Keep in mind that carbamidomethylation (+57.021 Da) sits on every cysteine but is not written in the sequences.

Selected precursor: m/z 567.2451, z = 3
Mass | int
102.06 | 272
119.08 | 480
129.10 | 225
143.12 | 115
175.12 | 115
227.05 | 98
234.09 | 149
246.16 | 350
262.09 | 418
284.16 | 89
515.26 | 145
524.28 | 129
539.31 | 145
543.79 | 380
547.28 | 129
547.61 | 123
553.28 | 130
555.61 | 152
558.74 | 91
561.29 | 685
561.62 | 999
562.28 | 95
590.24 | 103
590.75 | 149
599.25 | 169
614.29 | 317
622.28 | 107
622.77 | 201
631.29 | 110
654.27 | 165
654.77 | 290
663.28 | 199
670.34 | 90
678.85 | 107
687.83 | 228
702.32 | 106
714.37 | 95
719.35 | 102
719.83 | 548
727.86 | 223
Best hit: TCLQQCDSM[+15.9949]KQER
Certainty: highly likely, 90%
Mods: oxidation on M9 | Elemental formula: C64H110N22O26S3 | Monoisotopic mass: 1698.7124 Da | Precursor error: +0.6 ppm | Cleavages seen: 5 of 12 | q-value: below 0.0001
Fragment ions:
719.83 y11^2+
262.09 b2
654.77 y10-NH3^2+
102.06 imm E
687.83 y11-CH4SO^2+
663.28 y10^2+
599.25 y9^2+
654.27 y10-H2O^2+
234.09 a2
590.75 y9-NH3^2+
175.12 y1
631.29 b5
590.24 y9-H2O^2+

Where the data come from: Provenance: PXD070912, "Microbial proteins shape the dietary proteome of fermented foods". The sample: material: tempeh; extract: SDS lysate, S-Trap tryptic peptides. The digest was prepared with trypsin. Instrument used: Orbitrap Exploris 480. Fragmentation used: HCD.